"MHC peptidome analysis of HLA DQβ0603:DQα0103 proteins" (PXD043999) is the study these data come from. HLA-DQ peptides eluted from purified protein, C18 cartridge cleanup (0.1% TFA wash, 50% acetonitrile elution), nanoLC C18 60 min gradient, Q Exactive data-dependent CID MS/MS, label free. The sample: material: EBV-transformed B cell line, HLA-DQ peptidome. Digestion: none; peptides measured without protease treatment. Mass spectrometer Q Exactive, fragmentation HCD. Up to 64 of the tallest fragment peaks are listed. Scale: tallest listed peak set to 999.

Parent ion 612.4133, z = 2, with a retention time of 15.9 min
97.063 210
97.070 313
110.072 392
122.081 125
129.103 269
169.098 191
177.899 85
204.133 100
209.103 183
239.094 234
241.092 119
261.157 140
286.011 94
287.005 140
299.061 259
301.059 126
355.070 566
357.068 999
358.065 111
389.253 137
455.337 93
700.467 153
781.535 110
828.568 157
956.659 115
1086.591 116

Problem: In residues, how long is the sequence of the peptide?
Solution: Residues: 12.

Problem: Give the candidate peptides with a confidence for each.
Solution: APVKKLVVKGGK, probability 99%

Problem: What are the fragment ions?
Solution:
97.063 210 n/a
97.070 313 n/a
110.072 392 n/a
122.081 125 n/a
129.103 269 y1-H2O
169.098 191 b2
177.899 85 n/a
204.133 100 y2
209.103 183 n/a
239.094 234 n/a
241.092 119 n/a
261.157 140 y3
286.011 94 n/a
287.005 140 n/a
299.061 259 n/a
301.059 126 n/a
355.070 566 n/a
357.068 999 n/a
358.065 111 n/a
389.253 137 y4
455.337 93 n/a
700.467 153 y7
781.535 110 n/a
828.568 157 y8
956.659 115 y9
1086.591 116 n/a

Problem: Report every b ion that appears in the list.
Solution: b2.

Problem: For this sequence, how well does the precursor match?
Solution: The deviation from the calculated m/z of 612.4135 is -0.4 ppm.

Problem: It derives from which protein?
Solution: Large ribosomal subunit protein eL22 (RPL22, P35268), residues 2 to 13.